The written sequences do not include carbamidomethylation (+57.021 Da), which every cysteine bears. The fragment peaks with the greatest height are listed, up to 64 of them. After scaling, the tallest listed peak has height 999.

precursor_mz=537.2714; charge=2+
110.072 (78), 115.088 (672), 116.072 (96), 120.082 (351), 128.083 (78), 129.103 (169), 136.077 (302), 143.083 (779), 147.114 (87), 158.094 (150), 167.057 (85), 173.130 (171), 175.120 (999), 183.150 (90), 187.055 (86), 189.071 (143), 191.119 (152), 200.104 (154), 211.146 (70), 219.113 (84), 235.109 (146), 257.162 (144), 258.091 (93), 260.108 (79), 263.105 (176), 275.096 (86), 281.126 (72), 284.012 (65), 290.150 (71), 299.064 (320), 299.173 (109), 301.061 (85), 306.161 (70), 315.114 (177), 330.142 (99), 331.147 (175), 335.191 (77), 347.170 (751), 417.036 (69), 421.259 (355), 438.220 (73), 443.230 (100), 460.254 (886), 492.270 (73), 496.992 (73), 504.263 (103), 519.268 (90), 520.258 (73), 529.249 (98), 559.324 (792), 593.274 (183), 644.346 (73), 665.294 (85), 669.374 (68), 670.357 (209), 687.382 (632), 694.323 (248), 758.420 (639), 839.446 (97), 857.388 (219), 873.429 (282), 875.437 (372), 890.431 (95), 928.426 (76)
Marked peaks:
175.120: y1
290.150: y2
347.170: y3
460.254: y4
559.324: y5
687.382: y6
758.420: y7
158.094: y1-NH3
330.142: y3-NH3
443.230: y4-NH3
669.374: y6-H2O
670.357: y6-NH3
335.191: y6-H2O(2+)
200.104: internal AQ
299.173: internal AQV
331.147: internal MAQ
Likeliest peptide: (+42.01)-AAMAQVIGDR - probable
Calculated mass: 1072.5335 Da; Precursor mass error: -4.9 ppm; Explained intensity: 43%; Backbone bonds with an ion: 7 of 9; From protein: N-acylethanolamine-hydrolyzing acid amidase (NAAA, Q02083); Location: 62-71; Organism: Homo sapiens; Observed mass: 1072.528 Da; Residues the ladder does not order: A1-M3

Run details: Sample source (organism): Homo sapiens. Enzymatic digestion was performed using trypsin. Note that fragmentation was by HCD.